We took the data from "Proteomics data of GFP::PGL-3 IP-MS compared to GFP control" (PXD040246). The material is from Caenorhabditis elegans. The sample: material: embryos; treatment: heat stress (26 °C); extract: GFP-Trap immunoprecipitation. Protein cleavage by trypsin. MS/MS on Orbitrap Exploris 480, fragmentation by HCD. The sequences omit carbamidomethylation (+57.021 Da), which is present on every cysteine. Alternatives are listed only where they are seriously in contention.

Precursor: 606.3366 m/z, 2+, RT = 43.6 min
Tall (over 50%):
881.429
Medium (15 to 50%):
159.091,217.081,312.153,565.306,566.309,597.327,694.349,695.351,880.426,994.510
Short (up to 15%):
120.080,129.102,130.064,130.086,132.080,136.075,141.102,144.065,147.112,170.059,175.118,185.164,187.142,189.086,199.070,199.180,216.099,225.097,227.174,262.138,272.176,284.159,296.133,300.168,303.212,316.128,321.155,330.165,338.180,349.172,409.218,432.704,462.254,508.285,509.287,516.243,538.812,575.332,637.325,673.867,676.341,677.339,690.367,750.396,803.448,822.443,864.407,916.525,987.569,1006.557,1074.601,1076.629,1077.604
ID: HSALIDILSDK
Reliability: 90%
Modified residues: none; Elemental formula: C53H90N14O18; Calculated mass: 1210.6558 Da; Precursor error: +2.4 ppm; Explained intensity: 16%; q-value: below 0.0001; From protein: DRBM domain-containing protein (rde-4, G5EBF5); Location: 271-281; Species: Caenorhabditis elegans; Observed mass: 1210.659 Da; Residues whose order the peaks leave open: none
Peak identities:
129.102  y1-H2O
130.086  y1-NH3
147.112  y1
225.097  b2
262.138  y2
296.133  b3
349.172  y3
409.218  b4
462.254  y4
575.332  y5
597.327  precursor-H2O 2+
637.325  b6
690.367  y6
803.448  y7
916.525  y8
987.569  y9
1074.601  y10